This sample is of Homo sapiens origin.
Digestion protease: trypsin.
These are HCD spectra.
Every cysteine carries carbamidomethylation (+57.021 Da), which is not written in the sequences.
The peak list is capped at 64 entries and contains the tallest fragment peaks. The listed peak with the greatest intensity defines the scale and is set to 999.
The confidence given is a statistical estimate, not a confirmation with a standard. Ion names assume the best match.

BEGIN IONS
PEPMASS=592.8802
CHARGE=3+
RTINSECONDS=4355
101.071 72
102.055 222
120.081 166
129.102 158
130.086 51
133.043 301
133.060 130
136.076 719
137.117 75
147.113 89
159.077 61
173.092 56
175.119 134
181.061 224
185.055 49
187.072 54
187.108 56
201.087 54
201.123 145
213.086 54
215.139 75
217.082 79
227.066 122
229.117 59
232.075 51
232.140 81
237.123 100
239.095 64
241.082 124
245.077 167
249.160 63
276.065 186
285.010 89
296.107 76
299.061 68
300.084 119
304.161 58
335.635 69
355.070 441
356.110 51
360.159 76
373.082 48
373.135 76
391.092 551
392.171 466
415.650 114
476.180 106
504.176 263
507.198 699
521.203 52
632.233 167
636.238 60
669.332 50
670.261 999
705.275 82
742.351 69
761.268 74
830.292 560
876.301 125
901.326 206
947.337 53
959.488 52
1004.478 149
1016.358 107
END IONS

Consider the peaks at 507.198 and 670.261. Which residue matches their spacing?
A difference of 163.063 is observed; it matches tyrosine (Y), residue mass 163.063.

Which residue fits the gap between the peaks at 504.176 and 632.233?
It works out to 128.057, which fits glutamine (Q) (residue mass 128.059).

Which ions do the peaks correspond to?
175.119 (y1+), 232.140 (y2+), 392.171 (y3+), 507.198 (y4+), 670.261 (y5+), 335.635 (y5++), 830.292 (y6+), 415.650 (y6++), 901.326 (y7+), 1016.358 (y8+), 276.065 (b2+), 391.092 (b3+), 504.176 (b4+), 632.233 (b5+), 876.301 (b7+), 947.337 (b8+), 373.082 (b3-H2O+), 476.180 (a4+), 159.077 (internal-DA-CO), 187.072 (internal-DA), 201.123 (internal-DL-CO), 217.082 (internal-ED-CO), 227.066 (internal-ED-H2O), 229.117 (internal-DL), 232.075 (internal-AC), 245.077 (internal-ED), 373.135 (internal-QED), 101.071 (Q immonium), 102.055 (E immonium), 133.043 (C(cam) immonium), 136.076 (Y immonium)

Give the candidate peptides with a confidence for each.
DCDLQEDACYN(deam)CGR
Chance of being right: 0.99

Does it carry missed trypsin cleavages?
No.

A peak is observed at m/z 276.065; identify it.
mz=276.065; ion=b2+; description=the first 2 residues (DC), charge 1+

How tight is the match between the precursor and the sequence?
theoretical_mz=592.8801; error=+0.1 ppm.

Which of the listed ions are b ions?
b2, b3, b4, b5, b7 and b8.